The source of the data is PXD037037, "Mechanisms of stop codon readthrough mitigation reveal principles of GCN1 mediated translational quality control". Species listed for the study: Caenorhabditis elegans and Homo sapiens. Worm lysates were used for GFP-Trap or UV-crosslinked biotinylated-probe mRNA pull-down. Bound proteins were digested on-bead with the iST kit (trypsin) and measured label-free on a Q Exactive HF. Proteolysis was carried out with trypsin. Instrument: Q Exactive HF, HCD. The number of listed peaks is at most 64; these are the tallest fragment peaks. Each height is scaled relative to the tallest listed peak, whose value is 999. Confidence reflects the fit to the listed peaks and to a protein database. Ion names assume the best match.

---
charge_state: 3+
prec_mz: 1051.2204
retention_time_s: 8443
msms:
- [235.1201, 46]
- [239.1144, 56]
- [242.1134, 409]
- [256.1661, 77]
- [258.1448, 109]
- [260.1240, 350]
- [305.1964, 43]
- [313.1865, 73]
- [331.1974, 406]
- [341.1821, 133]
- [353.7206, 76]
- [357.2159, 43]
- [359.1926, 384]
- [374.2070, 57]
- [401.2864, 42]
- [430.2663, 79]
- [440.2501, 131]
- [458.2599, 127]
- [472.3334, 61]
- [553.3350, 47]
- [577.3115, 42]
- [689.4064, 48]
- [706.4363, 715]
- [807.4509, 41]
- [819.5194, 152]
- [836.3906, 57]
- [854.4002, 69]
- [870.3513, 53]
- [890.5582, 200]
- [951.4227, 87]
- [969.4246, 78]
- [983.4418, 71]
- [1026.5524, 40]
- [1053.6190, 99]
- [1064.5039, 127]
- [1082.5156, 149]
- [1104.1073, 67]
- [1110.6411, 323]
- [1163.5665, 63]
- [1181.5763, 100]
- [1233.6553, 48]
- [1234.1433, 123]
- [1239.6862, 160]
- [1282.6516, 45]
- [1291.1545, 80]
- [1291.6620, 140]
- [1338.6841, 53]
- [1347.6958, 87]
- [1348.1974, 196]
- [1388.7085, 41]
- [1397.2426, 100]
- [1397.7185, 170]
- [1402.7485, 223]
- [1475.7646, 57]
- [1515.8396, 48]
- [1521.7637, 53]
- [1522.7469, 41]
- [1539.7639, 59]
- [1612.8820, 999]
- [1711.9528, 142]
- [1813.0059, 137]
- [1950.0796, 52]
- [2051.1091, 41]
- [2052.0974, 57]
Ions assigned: 1612.8820 -> y14; 706.4363 -> y6; 242.1134 -> b3-18; 331.1974 -> a4; 359.1926 -> b4; 260.1240 -> b3; 1110.6411 -> y10; 1402.7485 -> y12; 890.5582 -> y8; 1348.1974 -> y25^2 isotope; 1239.6862 -> y11; 819.5194 -> y7; 1711.9528 -> y15; 1291.6620 -> y24^2 isotope; 1813.0059 -> y16; 341.1821 -> b4-18; 440.2501 -> b5-18; 458.2599 -> b5; 258.1448 -> int TGV; 1397.2426 -> y26^2; 1053.6190 -> y9; 1347.6958 -> y25^2; 1291.1545 -> y24^2; 430.2663 -> a5; 256.1661 -> int GVV; 353.7206 -> y6^2; 1104.1073 -> y20^2; 1539.7639 -> b16; 374.2070 -> int PIY; 2052.0974 -> y18 isotope; 239.1144 -> int TH; 1338.6841 -> y25-18^2; 1521.7637 -> b16-18; 1950.0796 -> y17; 1515.8396 -> y13; 1233.6553 -> y23^2; 689.4064 -> y6-17; 553.3350 -> b6-18; 235.1201 -> int PH; 1282.6516 -> y24-17^2; 305.1964 -> y5^2; 357.2159 -> int TGVV; 401.2864 -> y3; 1388.7085 -> y26-17^2; 2051.1091 -> y18
Candidate sequences:
- TTGVVLDSGDGVTHTVPIYEGYALPHAILR (prob. 99%)
Calculated monoisotopic mass: 3150.6350 Da; Share of listed intensity explained: 82%; Cleavages seen: 21 of 29; Measured neutral mass: 3150.639 Da; Order not fixed by the main ion series: T1-G3, S8-D10, G11-V12, H26-A27, I28-R30